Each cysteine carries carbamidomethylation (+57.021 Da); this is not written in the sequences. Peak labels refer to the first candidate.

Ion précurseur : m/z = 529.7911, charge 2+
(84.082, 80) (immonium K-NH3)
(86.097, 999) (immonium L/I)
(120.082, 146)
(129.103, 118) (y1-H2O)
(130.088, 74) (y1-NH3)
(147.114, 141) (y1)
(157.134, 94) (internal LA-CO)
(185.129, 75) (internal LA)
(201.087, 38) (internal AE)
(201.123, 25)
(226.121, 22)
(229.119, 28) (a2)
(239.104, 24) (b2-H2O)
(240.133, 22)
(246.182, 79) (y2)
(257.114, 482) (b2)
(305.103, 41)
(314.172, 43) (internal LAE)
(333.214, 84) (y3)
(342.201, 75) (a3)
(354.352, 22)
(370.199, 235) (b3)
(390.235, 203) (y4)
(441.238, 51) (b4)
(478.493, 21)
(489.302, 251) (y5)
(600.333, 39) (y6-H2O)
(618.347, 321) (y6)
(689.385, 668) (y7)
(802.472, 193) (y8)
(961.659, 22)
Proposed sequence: (+27.99)-EVLAEVGSVK (good)
Calculated mass: 1057.5655 Da
Cleavages seen: 8 of 9
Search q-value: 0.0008
Protein match: Small ribosomal subunit protein uS7 domain-containing protein (SMACR_08178, A0A8S8ZMV6)
Observed mass: 1057.568 Da

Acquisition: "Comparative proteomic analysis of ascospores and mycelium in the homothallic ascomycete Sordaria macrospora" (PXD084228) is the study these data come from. Sample source (organism): Sordaria macrospora. The protease here was trypsin. Precursors were fragmented using HCD; instrument: Q Exactive HF.